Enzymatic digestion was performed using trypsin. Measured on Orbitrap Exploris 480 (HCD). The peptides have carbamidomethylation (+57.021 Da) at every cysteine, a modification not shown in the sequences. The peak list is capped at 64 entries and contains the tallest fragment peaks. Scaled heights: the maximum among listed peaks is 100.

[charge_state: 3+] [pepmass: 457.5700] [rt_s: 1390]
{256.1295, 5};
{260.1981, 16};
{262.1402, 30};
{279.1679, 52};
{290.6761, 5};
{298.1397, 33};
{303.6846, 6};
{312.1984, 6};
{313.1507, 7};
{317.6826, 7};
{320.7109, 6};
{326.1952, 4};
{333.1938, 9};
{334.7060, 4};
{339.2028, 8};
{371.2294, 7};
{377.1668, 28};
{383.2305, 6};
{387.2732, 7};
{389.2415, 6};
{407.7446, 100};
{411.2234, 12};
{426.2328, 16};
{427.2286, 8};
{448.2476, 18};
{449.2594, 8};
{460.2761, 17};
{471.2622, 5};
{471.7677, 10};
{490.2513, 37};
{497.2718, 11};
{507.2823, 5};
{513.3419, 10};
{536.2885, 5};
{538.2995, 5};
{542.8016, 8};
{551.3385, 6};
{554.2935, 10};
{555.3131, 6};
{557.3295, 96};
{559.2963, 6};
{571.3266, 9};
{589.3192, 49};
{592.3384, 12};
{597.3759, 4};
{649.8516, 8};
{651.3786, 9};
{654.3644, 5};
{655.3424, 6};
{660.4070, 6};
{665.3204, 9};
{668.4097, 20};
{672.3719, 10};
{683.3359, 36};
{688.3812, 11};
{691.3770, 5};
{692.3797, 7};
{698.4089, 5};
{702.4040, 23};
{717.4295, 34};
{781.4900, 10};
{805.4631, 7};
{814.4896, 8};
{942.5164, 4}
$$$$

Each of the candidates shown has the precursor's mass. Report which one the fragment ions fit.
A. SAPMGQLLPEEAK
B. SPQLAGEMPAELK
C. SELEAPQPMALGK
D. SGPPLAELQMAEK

B, SPQLAGEMPAELK. Matched fragment ions of the b and y series: 1 for A, 10 for B, 0 for C and 0 for D.

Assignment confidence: confident
Peaks accounted for: y(5) at 557.3295, y(5)²⁺ at 279.1679, b(7) at 683.3359, internal PAE at 298.1397, y(4) at 460.2761, y(2) at 260.1981, b(4) at 426.2328, internal PAEL at 411.2234, b(5) at 497.2718, b(6) at 554.2935, b(7)-H2O at 665.3204, internal PQL at 339.2028, y(3)-H2O at 371.2294, b(3) at 313.1507, a(7) at 655.3424, y(3) at 389.2415, b(6)-H2O at 536.2885
Likely interfering peptide: LKLQNALVIDDK, charge 3, m/z 457.27; its peaks: y(2) at 262.1402, y(3) at 377.1668, y(4) at 490.2513, y(5) at 589.3192, b(5) at 597.3759, b(6) at 668.4097, y(6) at 702.4040, b(7) at 781.4900